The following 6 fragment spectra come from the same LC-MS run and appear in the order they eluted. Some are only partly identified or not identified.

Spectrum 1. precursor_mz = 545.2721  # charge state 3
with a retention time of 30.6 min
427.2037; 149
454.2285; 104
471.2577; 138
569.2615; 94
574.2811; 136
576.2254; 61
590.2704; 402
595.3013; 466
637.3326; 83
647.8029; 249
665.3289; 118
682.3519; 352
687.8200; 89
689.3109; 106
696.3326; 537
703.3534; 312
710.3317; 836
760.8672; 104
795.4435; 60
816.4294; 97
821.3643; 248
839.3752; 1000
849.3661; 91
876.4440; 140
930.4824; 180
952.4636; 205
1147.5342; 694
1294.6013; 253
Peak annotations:
595.3013 y4
710.3317 y5 +D
839.3752 y6 +E
952.4636 y7 +I
760.8672 y12(2+)
471.2577 b4
682.3519 b6 +PN
795.4435 b7 +I
821.3643 y6-H2O
687.8200 y11-H2O(2+)
454.2285 b4-NH3
665.3289 b6-NH3
569.2615 internal PNIED
What it could be:
* IKDNPNIEDC(cam)VFR(me) [likely, 80%]
* IKDNPNIED(me)C(cam)VFR [long shot, 5%]

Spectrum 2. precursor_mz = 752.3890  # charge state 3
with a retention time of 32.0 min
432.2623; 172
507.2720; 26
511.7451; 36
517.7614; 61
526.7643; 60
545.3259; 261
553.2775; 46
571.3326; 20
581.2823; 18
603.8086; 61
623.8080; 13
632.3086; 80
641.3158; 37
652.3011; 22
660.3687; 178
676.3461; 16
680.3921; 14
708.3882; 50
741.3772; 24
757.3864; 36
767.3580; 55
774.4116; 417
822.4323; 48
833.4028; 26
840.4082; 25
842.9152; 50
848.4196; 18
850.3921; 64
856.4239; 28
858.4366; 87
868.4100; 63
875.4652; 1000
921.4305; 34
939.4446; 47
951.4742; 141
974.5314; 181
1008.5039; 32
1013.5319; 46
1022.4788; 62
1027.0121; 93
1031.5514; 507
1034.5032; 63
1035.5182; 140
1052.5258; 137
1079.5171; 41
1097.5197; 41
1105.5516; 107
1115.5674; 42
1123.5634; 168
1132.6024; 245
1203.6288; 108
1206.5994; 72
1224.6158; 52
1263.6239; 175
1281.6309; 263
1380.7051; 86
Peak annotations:
432.2623 y4
660.3687 y6 +DI
774.4116 y7 +N
875.4652 y8 +T
974.5314 y9 +V
1031.5514 y10 +G
1132.6024 y11 +T
1203.6288 y12 +A
842.9152 y16(2+)
571.3326 b5
708.3882 b6 +H
822.4323 b7 +N
951.4742 b8 +E
1052.5258 b9 +T
526.7643 b9(2+)
1123.5634 b10 +A
1224.6158 b11 +T
1281.6309 b12 +G
641.3158 b12(2+)
1380.7051 b13 +V
741.3772 b14(2+) +T
757.3864 y7-NH3
858.4366 y8-NH3
1013.5319 y10-H2O
507.2720 y10-H2O(2+)
1115.5674 y11-NH3
1027.0121 y19-H2O(2+)
1034.5032 b9-H2O
517.7614 b9-H2O(2+)
1105.5516 b10-H2O
553.2775 b10-H2O(2+)
1206.5994 b11-H2O
603.8086 b11-H2O(2+)
1263.6239 b12-H2O
632.3086 b12-H2O(2+)
680.3921 a6
What it could be:
* AIC(pam)IVHNETATGVTNDISAVR [likely, 70%]

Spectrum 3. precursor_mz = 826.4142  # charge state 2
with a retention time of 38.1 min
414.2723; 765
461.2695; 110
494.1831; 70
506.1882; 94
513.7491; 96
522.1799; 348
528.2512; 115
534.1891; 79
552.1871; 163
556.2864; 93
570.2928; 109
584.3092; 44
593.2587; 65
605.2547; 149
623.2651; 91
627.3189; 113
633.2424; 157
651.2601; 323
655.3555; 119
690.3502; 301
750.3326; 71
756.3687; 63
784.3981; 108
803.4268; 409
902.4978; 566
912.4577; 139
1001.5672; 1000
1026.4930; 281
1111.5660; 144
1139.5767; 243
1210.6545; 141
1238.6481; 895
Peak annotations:
461.2695 y5
690.3502 y7 +ND
803.4268 y8 +I
902.4978 y9 +V
1001.5672 y10 +V
552.1871 b5
651.2601 b6 +V
750.3326 b7 +V
633.2424 b6-H2O
623.2651 a6
What it could be:
* DSPLDVVVINDTGGVK and an aluminium ion in place of three protons (+23.958 Da), position not fixed by the fragments [toss-up, 40%]

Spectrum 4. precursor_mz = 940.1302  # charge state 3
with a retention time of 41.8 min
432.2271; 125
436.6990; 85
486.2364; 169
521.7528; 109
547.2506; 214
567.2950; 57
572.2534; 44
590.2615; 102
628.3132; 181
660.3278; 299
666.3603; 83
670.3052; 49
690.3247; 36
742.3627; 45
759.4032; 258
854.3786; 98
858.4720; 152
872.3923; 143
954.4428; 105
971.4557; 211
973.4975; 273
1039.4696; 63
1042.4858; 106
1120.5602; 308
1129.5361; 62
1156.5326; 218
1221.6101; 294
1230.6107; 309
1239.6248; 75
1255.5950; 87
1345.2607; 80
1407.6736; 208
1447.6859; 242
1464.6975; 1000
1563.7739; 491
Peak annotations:
432.2271 y4
547.2506 y5 +D
660.3278 y6 +L
759.4032 y7 +V
858.4720 y8 +V
973.4975 y9 +D
1120.5602 y10 +F
1221.6101 y11 +T
1407.6736 y13 +GE
1464.6975 y14 +G
1563.7739 y15 +V
590.2615 b5
872.3923 b8 +PAN
971.4557 b9 +V
1042.4858 b10 +A
1156.5326 b11 +N
1255.5950 b12 +V
742.3627 y7-NH3
1447.6859 y14-NH3
572.2534 b5-H2O
854.3786 b8-H2O
954.4428 b9-NH3
What it could be:
* TVW(diox)GNPANVANVVGGETFDVVLDNNGK [very likely, 85%]
Formula: C122H188N34O43; Precursor mass error: +4.2 ppm; Intensity explained: 79%; Bonds covered: 16 of 26

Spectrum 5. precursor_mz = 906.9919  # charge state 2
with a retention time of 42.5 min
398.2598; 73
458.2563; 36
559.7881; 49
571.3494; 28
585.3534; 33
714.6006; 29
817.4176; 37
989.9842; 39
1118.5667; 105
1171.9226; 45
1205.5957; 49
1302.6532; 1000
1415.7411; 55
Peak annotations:
817.4176 y6
1118.5667 y9 +PGF
559.7881 y9(2+)
1205.5957 y10 +S
1302.6532 y11 +P
1415.7411 y12 +L
What it could be:
* ANVLLPSPGFPW(diox)DLVR [long shot, 35%]

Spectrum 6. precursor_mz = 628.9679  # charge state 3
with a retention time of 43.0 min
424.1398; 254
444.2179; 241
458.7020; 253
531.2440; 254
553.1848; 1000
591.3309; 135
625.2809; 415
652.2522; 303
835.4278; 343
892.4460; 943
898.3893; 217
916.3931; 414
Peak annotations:
625.2809 y5
835.4278 y7 +PL
892.4460 y8 +G
424.1398 b4
553.1848 b5 +E
652.2522 b6 +V
What it could be:
* NGVEEVLDLGPLSDFEK with an aluminium ion in place of three protons (+23.958 Da); the site is not settled [toss-up, 40%]

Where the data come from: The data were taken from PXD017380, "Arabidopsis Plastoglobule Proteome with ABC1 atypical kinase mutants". Species sampled: Arabidopsis thaliana. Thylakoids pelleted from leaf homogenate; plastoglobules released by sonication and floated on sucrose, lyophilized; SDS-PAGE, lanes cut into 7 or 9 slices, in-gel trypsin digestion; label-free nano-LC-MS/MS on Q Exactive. Conditions of this sample: strain: Col-0; time: 2.5 weeks growth; medium: soil, 16 hour photoperiod. The digest was prepared with trypsin. Note that the instrument was Q Exactive.